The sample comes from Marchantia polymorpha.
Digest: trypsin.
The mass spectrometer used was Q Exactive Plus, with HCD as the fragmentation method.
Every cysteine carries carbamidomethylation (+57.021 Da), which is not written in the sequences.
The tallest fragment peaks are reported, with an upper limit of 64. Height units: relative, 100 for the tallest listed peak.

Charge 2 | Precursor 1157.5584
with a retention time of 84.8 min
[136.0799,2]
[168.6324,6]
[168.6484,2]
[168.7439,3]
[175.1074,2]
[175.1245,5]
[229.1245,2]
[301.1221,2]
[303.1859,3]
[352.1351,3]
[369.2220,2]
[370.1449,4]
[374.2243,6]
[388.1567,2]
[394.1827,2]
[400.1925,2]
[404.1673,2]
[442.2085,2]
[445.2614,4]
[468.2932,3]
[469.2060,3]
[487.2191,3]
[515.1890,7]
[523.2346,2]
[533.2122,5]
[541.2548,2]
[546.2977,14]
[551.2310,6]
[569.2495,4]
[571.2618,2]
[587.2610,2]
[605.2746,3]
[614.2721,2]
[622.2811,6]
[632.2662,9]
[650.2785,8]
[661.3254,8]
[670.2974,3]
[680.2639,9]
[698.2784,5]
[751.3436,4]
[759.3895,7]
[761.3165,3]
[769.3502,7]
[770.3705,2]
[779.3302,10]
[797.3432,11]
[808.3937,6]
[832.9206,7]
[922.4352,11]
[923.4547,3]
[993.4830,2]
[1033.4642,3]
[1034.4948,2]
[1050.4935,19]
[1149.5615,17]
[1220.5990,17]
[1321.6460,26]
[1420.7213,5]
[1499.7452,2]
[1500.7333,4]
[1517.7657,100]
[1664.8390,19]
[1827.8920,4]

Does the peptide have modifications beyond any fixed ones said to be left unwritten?
No modifications to list.

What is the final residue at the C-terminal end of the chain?
R (arginine).

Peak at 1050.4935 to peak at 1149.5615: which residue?
Difference 99.0680, in line with valine (V) (residue mass 99.0684).

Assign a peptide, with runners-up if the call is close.
VEGGGSYFPVTAVQNFDTAAQR
How sure: 99%

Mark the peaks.
546.2977 y5 | 661.3254 y6 +D | 808.3937 y7 +F | 922.4352 y8 +N | 1050.4935 y9 +Q | 1149.5615 y10 +V | 1220.5990 y11 +A | 1321.6460 y12 +T | 1420.7213 y13 +V | 1517.7657 y14 +P | 759.3895 y14++ | 1664.8390 y15 +F | 832.9206 y15++ | 1827.8920 y16 +Y | 650.2785 b7 | 797.3432 b8 +F | 1033.4642 y9-NH3 | 1499.7452 y14-H2O | 1500.7333 y14-NH3 | 1034.4948 y20-H2O++ | 469.2060 b6-H2O | 632.2662 b7-H2O | 779.3302 b8-H2O | 622.2811 a7 | 769.3502 a8

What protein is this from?
Plastid lipid-associated protein/fibrillin conserved domain-containing protein (AXG93_3256s1030, A0A176VIU2), residues 154 to 175.

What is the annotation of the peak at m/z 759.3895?
m/z 759.3895 is y14++: the last 14 residues (PVTAVQNFDTAAQR), charge 2+.